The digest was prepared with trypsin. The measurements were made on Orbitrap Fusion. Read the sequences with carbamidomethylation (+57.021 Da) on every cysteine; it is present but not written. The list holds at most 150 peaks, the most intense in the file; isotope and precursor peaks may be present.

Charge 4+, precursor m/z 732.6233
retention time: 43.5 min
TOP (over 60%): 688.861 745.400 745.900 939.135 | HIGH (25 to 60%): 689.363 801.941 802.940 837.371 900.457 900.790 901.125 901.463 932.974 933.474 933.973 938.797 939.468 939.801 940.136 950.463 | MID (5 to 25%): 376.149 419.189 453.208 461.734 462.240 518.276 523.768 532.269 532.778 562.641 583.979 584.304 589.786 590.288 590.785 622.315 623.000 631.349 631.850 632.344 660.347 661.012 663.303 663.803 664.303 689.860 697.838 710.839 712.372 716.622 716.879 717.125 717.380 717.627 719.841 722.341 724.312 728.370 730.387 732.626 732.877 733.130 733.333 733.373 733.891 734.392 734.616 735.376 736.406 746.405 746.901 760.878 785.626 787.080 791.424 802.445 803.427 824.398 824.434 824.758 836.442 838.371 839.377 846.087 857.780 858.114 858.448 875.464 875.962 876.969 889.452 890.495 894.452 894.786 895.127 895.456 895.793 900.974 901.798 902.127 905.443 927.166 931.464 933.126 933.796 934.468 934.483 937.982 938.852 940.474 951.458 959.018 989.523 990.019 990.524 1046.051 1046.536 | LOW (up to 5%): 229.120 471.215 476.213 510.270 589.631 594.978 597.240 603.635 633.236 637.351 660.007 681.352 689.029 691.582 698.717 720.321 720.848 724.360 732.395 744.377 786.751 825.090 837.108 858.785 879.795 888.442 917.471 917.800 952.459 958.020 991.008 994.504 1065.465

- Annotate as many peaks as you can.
    791.424 y7
  890.495 y8 +V
  631.349 y11++ +NTR
  688.861 y12++ +D
  745.400 y13++ +I
  801.941 y14++ +L
  875.464 y15++ +M[+15.9949]
  583.979 y15+++
  932.974 y16++ +D
  622.315 y16+++
  989.523 y17++ +L
  660.007 y17+++
  1046.051 y18++ +I
  824.434 y21+++ +DHQ
  900.457 y23+++ +EV
  938.797 y24+++ +D
  229.120 b2 +LD
  837.371 b7
  419.189 b7++
  950.463 b8 +I
  532.269 b9++ +L
  589.786 b10++ +D
  663.303 b11++ +M[+15.9949]
  719.841 b12++ +L
  736.406 y13-H2O++
  900.974 y16-CH4SO++
  523.768 b9-NH3++
  710.839 b12-H2O++
  716.622 prec-CH4SO++++
  728.370 prec-NH3++++
  732.626 prec++++
  376.149 LDM[+15.9949] internal
  590.288 b10++ M+1
  590.785 b10++ M+2
  631.850 y11++ M+1
  663.803 b11++ M+1
  664.303 b11++ M+2
  689.363 y12++ M+1
  689.860 y12++ M+2
  716.879 prec-CH4SO++++ M+1
  717.125 prec-CH4SO++++ M+2
  717.380 prec-CH4SO++++ M+3
  732.877 prec++++ M+1
  733.130 prec++++ M+2
  745.900 y13++ M+1
  746.405 y13++ M+2
  746.901 y13++ M+3
  802.445 y14++ M+1
  802.940 y14++ M+2
  838.371 b7 M+1
  839.377 b7 M+2
  875.962 y15++ M+1
  900.790 y23+++ M+1
  901.125 y23+++ M+2
  901.463 y23+++ M+3
  933.474 y16++ M+1
  933.973 y16++ M+2
  934.468 y16++ M+3
  939.135 y24+++ M+1
  939.468 y24+++ M+2
  939.801 y24+++ M+3
  951.458 b8 M+1
  952.459 b8 M+2
  990.019 y17++ M+1
  990.524 y17++ M+2

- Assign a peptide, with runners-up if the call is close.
  LDEVDHQILDM[+15.9949]LIDNTRVPFTDIAK
Est. probability: 99%
Other contenders: none found

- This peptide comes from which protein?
  AsnC family transcriptional regulator (asnC_4, A0A1G5FPL7, Flavobacterium anhuiense), residues 6 to 30.

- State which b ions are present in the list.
  b2, b7, b8, b9, b10, b11 and b12.

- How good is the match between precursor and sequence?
  The m/z should be 732.6259 in theory, so the error is -3.6 ppm.

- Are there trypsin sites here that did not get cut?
  1 in total, after R17.